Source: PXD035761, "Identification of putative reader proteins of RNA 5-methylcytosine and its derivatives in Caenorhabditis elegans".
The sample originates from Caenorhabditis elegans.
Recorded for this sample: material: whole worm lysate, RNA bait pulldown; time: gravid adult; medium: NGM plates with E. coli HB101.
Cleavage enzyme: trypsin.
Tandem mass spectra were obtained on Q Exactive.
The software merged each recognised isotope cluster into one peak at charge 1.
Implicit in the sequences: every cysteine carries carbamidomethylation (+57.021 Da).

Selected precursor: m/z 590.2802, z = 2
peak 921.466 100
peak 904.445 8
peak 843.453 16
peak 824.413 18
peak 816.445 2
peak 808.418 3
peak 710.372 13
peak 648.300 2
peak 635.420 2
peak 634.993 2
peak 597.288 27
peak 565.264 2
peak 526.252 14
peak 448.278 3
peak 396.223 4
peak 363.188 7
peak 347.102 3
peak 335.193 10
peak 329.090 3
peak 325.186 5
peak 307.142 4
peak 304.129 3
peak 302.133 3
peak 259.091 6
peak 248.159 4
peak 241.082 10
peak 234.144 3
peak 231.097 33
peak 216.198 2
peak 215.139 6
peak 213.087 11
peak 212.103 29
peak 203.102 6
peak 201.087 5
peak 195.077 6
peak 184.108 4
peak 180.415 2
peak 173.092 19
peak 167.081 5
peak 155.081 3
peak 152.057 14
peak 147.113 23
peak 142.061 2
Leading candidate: EEPNLAYSEK
How sure: 0.99
Also possible: none in contention
Molecular formula: C51H78N12O20
Theoretical neutral mass: 1178.5455 Da
Precursor error: +0.3 ppm
Intensity explained: 68%
Bond coverage: 7 of 9
Protein match: Mediator of RNA polymerase II transcription subunit 19 (mdt-19, Q9N4F2)
Species: Caenorhabditis elegans
Stretches of unproven order: S8-E9
Fragment ions: y1 147.113 | y3 363.188 | y4 526.252 | y5 597.288 | y6 710.372 | y7 824.413 | y8 921.466 | b2 259.091 | y8-NH3 904.445 | b2-H2O 241.082 | b5-H2O 565.264 | a2 231.097 | int. PN-CO 184.108 | int. PN 212.103 | int. PNL 325.186 | int. PNLA 396.223